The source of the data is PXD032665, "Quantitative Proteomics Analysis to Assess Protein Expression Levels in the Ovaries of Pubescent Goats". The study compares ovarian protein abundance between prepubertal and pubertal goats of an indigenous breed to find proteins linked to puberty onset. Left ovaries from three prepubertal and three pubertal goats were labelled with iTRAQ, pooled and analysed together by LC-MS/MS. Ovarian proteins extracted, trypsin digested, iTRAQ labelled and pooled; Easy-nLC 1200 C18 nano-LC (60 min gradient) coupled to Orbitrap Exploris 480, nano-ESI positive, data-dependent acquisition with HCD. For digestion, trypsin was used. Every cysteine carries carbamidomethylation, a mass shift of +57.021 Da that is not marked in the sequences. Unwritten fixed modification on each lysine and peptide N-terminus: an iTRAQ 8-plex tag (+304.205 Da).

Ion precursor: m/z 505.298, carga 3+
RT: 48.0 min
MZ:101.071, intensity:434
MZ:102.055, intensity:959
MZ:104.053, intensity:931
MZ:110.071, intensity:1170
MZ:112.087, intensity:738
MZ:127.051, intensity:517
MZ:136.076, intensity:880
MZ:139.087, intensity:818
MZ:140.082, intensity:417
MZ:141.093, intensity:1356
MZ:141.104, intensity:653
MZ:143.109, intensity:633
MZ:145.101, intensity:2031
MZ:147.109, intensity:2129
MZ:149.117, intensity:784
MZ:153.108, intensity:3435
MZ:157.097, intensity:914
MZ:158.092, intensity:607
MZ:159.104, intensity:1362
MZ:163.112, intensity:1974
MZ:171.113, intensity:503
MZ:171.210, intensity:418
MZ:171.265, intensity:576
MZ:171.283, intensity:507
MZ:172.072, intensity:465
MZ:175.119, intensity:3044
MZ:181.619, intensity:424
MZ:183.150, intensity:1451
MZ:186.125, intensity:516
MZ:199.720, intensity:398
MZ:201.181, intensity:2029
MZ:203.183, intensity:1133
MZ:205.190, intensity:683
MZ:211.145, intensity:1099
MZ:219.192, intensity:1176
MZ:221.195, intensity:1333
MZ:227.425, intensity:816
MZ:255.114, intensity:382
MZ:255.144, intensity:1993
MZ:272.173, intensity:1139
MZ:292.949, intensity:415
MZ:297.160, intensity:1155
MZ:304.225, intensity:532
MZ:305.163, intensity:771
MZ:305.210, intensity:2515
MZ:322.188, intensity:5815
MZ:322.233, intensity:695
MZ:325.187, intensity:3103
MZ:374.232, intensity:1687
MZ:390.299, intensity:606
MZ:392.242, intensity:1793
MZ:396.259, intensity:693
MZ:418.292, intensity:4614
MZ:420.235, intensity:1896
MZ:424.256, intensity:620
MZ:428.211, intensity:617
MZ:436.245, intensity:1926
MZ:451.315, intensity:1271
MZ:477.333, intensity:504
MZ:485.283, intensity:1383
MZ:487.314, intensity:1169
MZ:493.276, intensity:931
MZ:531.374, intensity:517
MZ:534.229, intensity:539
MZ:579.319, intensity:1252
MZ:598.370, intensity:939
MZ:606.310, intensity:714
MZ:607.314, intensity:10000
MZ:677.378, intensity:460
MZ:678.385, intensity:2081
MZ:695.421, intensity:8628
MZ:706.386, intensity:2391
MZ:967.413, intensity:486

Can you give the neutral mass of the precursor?
Multiplying (m/z − 1.00728) by 3 gives a neutral mass of 1512.872 Da.

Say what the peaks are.
104.05	imm M
112.09	imm R-NH3
158.09	y1-NH3
175.12	y1
186.13	y3^2
255.14	y2-NH3
272.17	y2
325.19	internal PLN
424.26	internal NVIP
436.25	b1
485.28	y4
493.28	b2
579.32	a3
598.37	y5
607.31	b3
678.39	y6-NH3
695.42	y6
706.39	b4

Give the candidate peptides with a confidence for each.
MGNVIPLNVPR
Confidence: very high

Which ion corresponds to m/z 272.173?
The ion observed at m/z 272.173 is y2. It represents the last 2 residues (PR), charge 1+.

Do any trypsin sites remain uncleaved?
None.